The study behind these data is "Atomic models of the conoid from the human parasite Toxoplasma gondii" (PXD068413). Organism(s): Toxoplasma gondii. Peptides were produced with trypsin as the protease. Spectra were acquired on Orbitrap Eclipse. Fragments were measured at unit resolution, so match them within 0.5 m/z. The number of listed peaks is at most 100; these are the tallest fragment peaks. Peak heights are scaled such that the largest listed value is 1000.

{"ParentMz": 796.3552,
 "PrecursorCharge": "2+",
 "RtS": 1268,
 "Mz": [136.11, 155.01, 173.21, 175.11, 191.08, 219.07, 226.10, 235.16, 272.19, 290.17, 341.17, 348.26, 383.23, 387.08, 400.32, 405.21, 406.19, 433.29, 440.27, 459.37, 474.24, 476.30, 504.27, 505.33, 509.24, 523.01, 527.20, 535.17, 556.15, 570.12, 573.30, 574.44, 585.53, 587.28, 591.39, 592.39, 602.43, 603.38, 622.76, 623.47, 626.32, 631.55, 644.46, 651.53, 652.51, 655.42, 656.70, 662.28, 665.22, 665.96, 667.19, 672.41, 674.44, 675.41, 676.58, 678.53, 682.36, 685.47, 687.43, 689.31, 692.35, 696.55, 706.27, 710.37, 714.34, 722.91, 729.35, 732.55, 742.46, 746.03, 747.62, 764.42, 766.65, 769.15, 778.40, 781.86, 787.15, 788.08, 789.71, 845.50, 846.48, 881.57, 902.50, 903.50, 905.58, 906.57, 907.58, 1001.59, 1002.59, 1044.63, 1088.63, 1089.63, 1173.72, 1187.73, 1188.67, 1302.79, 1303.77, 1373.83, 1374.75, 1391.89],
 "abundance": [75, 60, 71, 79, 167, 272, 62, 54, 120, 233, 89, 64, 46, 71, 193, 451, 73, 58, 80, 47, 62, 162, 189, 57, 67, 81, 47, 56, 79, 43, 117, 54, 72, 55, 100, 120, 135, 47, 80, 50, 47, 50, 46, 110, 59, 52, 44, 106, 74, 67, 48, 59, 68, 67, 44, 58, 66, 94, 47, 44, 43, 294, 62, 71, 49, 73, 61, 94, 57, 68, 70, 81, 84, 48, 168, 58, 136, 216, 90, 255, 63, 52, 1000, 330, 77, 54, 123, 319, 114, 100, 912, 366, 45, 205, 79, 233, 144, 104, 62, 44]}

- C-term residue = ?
  Arginine, written R.

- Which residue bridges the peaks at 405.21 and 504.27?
  gap=99.06; residue=valine (V); residue mass=99.07

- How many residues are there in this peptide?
  16 amino acid residues.

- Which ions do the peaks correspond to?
  y1 = 175.11; y3 = 400.32; y5 = 602.43; y8 = 845.50; y9 = 902.50; y10 = 1001.59; y11 = 1088.63; y12 = 1187.73; y13 = 1302.79; y14 = 1373.83; y14²⁺ = 687.43; y15²⁺ = 722.91; b2 = 219.07; b3 = 290.17; b4 = 405.21; b5 = 504.27; b6 = 591.39; y3-NH3 = 383.23; b6-H2O = 573.30; b7-H2O = 672.41; b8-H2O = 729.35; a2 = 191.08; a5 = 476.30; b3-H2O or y2 = 272.19; b4 13C = 406.19; b5 13C = 505.33; b6-H2O 13C = 574.44; y5 13C = 603.38; y8 13C = 846.48; y9 13C = 903.50; y10 13C = 1002.59; y11 13C = 1089.63; y12 13C = 1188.67; y13 13C = 1303.77; y14 13C = 1374.75

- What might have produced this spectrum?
  #1 M(+15.99)AADVSVGGGESDQPR | 0.99